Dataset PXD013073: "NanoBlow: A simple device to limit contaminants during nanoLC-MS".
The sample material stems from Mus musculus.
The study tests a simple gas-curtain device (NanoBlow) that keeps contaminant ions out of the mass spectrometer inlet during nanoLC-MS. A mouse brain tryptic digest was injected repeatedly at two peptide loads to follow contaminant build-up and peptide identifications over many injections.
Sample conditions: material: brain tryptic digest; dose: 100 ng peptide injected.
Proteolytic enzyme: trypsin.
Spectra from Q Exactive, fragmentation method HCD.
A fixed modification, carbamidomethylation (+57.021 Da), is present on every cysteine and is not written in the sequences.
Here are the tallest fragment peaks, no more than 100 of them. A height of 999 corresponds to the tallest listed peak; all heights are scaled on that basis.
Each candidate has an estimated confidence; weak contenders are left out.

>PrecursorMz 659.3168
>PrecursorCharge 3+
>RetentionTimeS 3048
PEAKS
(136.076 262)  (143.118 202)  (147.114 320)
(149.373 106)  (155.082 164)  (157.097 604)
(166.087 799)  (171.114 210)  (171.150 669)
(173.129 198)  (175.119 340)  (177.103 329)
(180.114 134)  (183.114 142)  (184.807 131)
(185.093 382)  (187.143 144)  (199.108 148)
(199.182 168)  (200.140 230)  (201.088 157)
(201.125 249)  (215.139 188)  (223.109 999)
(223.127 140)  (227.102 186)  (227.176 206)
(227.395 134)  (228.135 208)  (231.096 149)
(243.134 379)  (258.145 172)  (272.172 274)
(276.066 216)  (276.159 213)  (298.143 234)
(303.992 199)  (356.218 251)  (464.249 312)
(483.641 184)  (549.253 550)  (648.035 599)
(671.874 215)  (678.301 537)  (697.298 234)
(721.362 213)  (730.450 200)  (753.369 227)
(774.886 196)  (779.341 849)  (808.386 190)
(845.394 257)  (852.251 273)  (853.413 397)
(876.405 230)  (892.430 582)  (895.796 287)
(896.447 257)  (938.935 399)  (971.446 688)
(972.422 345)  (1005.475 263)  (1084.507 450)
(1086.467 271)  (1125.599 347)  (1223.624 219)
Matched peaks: 779.34 y7, 157.10 b2, 892.43 y8, 549.25 y5, 678.30 y6, 1084.51 b11, 938.94 y18²⁺, 147.11 y1, 1223.62 y11, 276.16 y2, 258.15 y2-H2O
Putative IDs:
  VGGTDGHEAFLLTEGSEEK - high
PTMs: none; Monoisotopic mass: 1974.9171 Da; Precursor error: +5.8 ppm; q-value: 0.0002